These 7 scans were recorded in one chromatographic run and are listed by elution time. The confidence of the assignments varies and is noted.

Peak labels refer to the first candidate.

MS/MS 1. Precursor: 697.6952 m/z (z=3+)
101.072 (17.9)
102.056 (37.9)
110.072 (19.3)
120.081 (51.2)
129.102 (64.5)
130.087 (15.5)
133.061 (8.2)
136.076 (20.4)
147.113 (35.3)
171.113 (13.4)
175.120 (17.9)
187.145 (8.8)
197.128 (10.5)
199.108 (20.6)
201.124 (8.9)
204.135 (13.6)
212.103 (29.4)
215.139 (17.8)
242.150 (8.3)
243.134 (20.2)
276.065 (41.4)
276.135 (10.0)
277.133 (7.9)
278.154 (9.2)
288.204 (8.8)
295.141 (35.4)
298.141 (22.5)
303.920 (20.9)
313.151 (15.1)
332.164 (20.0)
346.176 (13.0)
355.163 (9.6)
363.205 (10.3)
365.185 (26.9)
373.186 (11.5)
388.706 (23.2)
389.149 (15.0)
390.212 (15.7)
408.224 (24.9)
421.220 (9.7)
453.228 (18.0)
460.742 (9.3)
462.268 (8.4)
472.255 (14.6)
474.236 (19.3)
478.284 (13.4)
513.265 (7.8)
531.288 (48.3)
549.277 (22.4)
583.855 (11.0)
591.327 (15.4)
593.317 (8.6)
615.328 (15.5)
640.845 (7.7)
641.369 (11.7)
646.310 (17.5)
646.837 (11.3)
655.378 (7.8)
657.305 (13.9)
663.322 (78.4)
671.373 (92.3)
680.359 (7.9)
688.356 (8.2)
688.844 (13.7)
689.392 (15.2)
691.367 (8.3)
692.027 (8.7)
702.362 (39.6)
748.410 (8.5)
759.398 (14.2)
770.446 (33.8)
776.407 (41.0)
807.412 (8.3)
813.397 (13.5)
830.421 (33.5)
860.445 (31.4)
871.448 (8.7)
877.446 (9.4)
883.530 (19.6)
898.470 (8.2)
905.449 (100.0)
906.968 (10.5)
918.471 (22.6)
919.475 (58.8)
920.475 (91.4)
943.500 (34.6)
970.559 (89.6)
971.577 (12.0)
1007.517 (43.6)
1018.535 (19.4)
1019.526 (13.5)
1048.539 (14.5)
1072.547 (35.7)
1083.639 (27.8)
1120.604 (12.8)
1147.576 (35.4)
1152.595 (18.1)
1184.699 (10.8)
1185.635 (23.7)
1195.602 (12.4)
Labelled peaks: 101.072 -> immonium Q | 102.056 -> immonium E | 110.072 -> immonium H | 129.102 -> y1-H2O | 130.087 -> y1-NH3 | 136.076 -> immonium Y | 147.113 -> y1 | 278.154 -> y2 | 332.164 -> b5++ | 365.185 -> y3 | 388.706 -> b6++ | 421.220 -> b3 | 453.228 -> b7++ | 472.255 -> y8++ | 549.277 -> b4 | 593.317 -> y10++ | 615.328 -> y5 | 663.322 -> b5 | 702.362 -> y6 | 748.410 -> a6 | 776.407 -> b6 | 813.397 -> y7-NH3 | 830.421 -> y7 | 905.449 -> b7 | 906.968 -> b15++ | 943.500 -> y8 | 1018.535 -> b8 | 1072.547 -> y9 | 1147.576 -> b9 | 1185.635 -> y10
Match: RTYQNLEIELQSHLSMK picked at isotope +1
Probability correct: 0.99
Mods: none; Formula: C90H148N26O29S; Matched intensity: 38%; Bonds covered: 13 of 16; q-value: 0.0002

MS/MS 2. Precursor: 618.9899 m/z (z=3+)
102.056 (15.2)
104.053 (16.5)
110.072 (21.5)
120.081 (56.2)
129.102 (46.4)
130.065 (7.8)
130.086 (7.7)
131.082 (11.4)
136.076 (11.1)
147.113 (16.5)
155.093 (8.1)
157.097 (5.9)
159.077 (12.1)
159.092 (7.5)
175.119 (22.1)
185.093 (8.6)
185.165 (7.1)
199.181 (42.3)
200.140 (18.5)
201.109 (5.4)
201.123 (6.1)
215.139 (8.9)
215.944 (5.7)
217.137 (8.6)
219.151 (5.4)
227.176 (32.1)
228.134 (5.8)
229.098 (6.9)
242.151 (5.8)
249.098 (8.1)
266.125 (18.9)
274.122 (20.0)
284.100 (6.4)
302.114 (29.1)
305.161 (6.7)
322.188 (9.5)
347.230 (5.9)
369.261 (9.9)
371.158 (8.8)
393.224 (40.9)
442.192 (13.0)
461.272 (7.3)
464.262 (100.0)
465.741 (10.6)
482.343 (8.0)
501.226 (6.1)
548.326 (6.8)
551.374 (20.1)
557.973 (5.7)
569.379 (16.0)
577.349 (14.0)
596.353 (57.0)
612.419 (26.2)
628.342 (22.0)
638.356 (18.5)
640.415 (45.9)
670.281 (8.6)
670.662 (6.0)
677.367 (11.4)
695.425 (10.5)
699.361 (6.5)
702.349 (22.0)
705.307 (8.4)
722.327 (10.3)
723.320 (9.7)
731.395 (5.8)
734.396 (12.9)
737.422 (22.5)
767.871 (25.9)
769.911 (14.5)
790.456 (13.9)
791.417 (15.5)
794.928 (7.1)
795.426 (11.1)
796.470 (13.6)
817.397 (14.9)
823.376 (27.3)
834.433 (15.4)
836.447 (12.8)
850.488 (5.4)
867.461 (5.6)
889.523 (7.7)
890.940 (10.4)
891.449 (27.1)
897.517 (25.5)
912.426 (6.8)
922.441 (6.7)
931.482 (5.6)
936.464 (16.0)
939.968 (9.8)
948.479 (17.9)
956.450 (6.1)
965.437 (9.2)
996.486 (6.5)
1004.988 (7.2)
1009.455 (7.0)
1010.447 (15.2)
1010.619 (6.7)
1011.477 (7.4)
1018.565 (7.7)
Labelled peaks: 102.056 -> immonium E | 110.072 -> immonium H | 129.102 -> y1-H2O | 130.086 -> y1-NH3 | 147.113 -> y1 | 159.092 -> immonium W | 249.098 -> b2-NH3 | 266.125 -> b2 | 548.326 -> y4 | 677.367 -> y5 | 705.307 -> b6-H2O | 723.320 -> b6 | 790.456 -> y6 | 794.928 -> y13++ | 795.426 -> y13++ M+1 | 889.523 -> y7 | 1018.565 -> y8
Match: HQPSWSLEVLELC(cam)KK picked at isotope +1
Probability correct: 0.90
Mods: carbamidomethylation on C13; Formula: C83H132N22O24S; Matched intensity: 15%; Bonds covered: 8 of 14; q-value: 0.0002

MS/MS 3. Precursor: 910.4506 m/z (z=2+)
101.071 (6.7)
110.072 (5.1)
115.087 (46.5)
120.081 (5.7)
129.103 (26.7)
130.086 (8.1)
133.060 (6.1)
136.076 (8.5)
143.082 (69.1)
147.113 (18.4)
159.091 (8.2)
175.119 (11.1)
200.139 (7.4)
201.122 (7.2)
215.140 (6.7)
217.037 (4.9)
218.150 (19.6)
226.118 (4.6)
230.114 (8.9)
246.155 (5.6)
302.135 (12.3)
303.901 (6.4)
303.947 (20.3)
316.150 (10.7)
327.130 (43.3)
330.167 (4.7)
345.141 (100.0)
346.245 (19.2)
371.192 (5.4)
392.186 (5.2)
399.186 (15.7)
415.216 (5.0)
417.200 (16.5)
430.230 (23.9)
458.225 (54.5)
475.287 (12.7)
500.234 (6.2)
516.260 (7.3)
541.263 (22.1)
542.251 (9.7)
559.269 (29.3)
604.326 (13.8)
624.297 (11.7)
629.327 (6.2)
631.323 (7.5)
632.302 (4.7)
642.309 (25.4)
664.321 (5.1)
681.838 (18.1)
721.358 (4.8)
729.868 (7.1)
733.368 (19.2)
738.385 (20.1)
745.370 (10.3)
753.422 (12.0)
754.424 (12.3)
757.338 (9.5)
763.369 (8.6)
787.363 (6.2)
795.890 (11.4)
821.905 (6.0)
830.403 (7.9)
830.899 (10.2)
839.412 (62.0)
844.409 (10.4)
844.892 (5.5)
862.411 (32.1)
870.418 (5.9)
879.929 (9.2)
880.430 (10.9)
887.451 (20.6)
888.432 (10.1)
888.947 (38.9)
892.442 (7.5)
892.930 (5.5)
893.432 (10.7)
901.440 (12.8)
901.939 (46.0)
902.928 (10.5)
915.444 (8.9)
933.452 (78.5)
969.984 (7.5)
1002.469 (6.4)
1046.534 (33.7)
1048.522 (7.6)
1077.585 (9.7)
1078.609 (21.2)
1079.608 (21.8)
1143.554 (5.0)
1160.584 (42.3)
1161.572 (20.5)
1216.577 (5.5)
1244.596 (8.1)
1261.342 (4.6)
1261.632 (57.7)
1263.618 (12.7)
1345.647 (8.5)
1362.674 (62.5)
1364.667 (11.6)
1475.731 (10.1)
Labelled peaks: 115.087 -> a1 | 129.103 -> y1-H2O | 130.086 -> y1-NH3 | 143.082 -> b1 | 147.113 -> y1 | 200.139 -> y2-H2O | 201.122 -> y2-NH3 | 215.140 -> int(LT) | 218.150 -> y2 | 230.114 -> b2 | 316.150 -> int(SDL) | 327.130 -> b3-H2O | 330.167 -> int(DLT) | 345.141 -> b3 | 346.245 -> y3 | 417.200 -> int(SDLT) | 430.230 -> a4 | 458.225 -> b4 | 475.287 -> y4 | 541.263 -> b5-H2O | 559.269 -> b5 | 604.326 -> y5 | 631.323 -> y11++ | 642.309 -> b6-H2O | 681.838 -> y12++ | 729.868 -> y13-NH3++ | 733.368 -> y6 | 738.385 -> y13++ | 757.338 -> b7-NH3 | 795.890 -> y14++ | 830.403 -> y15-H2O++ | 830.899 -> y15-NH3++ | 839.412 -> y15++ | 844.409 -> y7-H2O | 862.411 -> y7 | 870.418 -> b8-NH3 | 887.451 -> b8 | 901.440 -> prec-H2O++ | 901.939 -> prec-NH3++ | 915.444 -> y8-H2O | 933.452 -> y8 | 1046.534 -> y9 | 1143.554 -> y10-NH3 | 1160.584 -> y10 | 1216.577 -> b11 | 1244.596 -> y11-NH3 | 1261.632 -> y11 | 1345.647 -> y12-NH3 | 1362.674 -> y12
Match: (carb)-VSDLTTNLAEEEEKAK
Probability correct: 0.85
Competing matches: anything else (0.15)
Mods: carbamylation on the N-terminus; Formula: C75H126N20O32; Matched intensity: 71%; Bonds covered: 15 of 15; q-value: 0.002

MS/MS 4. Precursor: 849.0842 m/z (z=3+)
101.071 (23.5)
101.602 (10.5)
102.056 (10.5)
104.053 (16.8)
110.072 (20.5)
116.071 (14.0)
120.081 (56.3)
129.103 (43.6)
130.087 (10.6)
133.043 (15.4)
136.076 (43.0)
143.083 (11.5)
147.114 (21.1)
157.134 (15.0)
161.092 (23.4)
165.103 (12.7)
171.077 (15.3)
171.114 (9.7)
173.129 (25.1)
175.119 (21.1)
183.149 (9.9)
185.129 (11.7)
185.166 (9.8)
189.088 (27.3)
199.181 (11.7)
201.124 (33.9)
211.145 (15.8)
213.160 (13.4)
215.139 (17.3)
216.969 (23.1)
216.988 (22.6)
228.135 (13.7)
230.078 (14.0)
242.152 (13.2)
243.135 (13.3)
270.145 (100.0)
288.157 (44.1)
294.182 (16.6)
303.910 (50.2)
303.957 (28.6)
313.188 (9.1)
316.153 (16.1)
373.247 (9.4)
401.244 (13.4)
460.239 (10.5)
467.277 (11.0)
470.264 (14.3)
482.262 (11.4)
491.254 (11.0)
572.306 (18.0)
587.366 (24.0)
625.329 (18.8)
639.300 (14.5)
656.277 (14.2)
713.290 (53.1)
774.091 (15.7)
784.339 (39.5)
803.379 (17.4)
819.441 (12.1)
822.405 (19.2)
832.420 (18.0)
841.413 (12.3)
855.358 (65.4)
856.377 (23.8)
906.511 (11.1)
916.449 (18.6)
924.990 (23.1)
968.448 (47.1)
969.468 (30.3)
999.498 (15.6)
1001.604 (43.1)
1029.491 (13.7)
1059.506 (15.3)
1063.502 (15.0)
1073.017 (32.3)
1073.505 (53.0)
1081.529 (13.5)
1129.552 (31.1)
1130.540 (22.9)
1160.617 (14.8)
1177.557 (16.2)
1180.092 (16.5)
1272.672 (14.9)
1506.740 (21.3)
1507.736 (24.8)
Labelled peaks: 110.072 -> immonium H | 120.081 -> immonium F | 129.103 -> y1-H2O | 130.087 -> y1-NH3 | 133.043 -> immonium C(cam) | 147.114 -> y1 | 161.092 -> a2 | 171.077 -> b2-H2O | 189.088 -> b2 | 270.145 -> b3-H2O | 288.157 -> b3 | 294.182 -> y2 | 313.188 -> int(LAAG) | 316.153 -> int(SLD) | 373.247 -> a4 | 401.244 -> b4 | 470.264 -> b5-H2O | 656.277 -> y5 | 713.290 -> y6 | 784.339 -> y7 | 822.405 -> y15++ | 855.358 -> y8 | 968.448 -> y9 | 1029.491 -> y18++ | 1073.017 -> y19++ | 1081.529 -> y10 | 1129.552 -> y20++ | 1506.740 -> y14 | 1507.736 -> y14 M+1
Match: STVLSLDWHPNN(deam)VLLAAGSC(cam)DFK
Probability correct: 0.55
Competing matches: STVLSLDWHPN(deam)NVLLAAGSC(cam)DFK (0.45)
The peaks do not settle the modification site.

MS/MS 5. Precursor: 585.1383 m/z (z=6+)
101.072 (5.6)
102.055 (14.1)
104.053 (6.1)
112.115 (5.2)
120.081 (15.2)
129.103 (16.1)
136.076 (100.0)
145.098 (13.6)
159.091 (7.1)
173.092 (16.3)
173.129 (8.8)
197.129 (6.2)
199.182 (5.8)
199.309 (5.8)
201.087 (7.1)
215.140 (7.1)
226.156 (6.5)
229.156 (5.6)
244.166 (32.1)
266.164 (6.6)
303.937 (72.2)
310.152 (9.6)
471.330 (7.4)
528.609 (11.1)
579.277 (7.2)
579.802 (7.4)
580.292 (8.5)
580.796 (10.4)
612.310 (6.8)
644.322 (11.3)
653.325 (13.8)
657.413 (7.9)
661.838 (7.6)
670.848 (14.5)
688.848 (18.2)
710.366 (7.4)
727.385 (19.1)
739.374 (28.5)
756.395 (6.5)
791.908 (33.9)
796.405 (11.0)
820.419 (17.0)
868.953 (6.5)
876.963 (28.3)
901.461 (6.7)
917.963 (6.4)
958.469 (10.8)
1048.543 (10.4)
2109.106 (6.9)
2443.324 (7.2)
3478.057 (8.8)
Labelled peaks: 101.072 -> immonium Q | 102.055 -> immonium E | 120.081 -> immonium F | 129.103 -> y1-H2O | 136.076 -> immonium Y | 145.098 -> a2 | 159.091 -> immonium W | 173.092 -> b2 | 197.129 -> int(TL-H2O) | 201.087 -> int(AE) | 215.140 -> int(TL) | 226.156 -> y2-H2O | 244.166 -> y2 | 266.164 -> int(HK) | 310.152 -> b3 | 471.330 -> y4 | 579.802 -> y9-H2O++ | 580.292 -> y9-NH3++ | 580.796 -> y9-NH3++ M+1 | 644.322 -> y10-H2O++ | 653.325 -> y10++ | 657.413 -> y5 | 661.838 -> b13-H2O++ | 670.848 -> b13++ | 688.848 -> y11++ | 727.385 -> b14++ | 739.374 -> y12++ | 791.908 -> b15++ | 876.963 -> b17++ | 1048.543 -> y8
Match: TAHKN(deam)GSTLKETAIELGYLTAEQFDEWVKPK
Probability correct: 0.75
Competing matches: anything else (0.25)

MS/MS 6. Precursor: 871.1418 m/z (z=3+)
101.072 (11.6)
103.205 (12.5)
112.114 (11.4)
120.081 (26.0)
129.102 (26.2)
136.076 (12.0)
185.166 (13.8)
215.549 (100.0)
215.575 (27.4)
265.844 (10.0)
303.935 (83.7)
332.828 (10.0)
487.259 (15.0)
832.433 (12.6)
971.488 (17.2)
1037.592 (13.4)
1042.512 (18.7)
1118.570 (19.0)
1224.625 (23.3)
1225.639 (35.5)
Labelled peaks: 101.072 -> immonium Q | 120.081 -> immonium F | 487.259 -> y4 | 971.488 -> y8 | 1037.592 -> b11 | 1118.570 -> y9
Match: SPVDAGKAVIVVQDIFGWQLPNTR picked at isotope +1
Probability correct: 0.60
Competing matches: anything else (0.40)

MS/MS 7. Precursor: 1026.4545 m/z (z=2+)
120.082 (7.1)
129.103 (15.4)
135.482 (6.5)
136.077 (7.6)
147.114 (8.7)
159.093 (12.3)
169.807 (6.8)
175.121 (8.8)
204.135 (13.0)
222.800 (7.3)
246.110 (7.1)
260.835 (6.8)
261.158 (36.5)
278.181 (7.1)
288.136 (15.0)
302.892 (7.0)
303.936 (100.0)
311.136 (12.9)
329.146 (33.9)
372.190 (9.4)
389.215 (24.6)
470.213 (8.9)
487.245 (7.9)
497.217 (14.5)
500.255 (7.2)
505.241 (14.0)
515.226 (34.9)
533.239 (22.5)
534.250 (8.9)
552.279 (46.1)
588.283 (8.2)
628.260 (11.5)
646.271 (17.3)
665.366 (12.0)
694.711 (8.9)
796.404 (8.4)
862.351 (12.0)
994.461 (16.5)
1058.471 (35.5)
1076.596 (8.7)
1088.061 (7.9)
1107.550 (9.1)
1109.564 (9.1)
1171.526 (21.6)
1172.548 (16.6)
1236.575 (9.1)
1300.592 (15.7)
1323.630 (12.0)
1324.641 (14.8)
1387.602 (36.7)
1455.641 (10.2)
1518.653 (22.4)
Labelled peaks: 129.103 -> y1-H2O | 136.077 -> immonium Y | 147.114 -> y1 | 159.093 -> immonium W | 204.135 -> y2 | 246.110 -> b3 | 261.158 -> y3 | 288.136 -> int(TW) | 329.146 -> b4-H2O | 372.190 -> y4-NH3 | 389.215 -> y4 | 505.241 -> a5 | 515.226 -> b5-H2O | 533.239 -> b5 | 552.279 -> y5 | 646.271 -> b6-H2O | 665.366 -> y6 | 796.404 -> y7 | 862.351 -> b8-H2O | 1058.471 -> y9 | 1107.550 -> y10-CH4SO | 1300.592 -> y11 | 1323.630 -> y12-CH4SO | 1324.641 -> y12-CH4SO M+1 | 1518.653 -> y13
Match: SGTTWMSEIM(ox)DMIYQGGK picked at isotope +1
Probability correct: 0.90
Competing matches: SGTTWMSEIMDM(ox)IYQGGK picked at isotope +1 (0.05)
The peaks do not settle the modification site.
Mods: oxidation on M10; Formula: C87H135N21O30S3; Matched intensity: 55%; Bonds covered: 11 of 17; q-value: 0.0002

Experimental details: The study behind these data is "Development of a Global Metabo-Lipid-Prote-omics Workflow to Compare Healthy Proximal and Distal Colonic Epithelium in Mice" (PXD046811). The sample is from Mus musculus. Proteins were cut into peptides with trypsin. These are HCD spectra acquired on Q Exactive HF-X.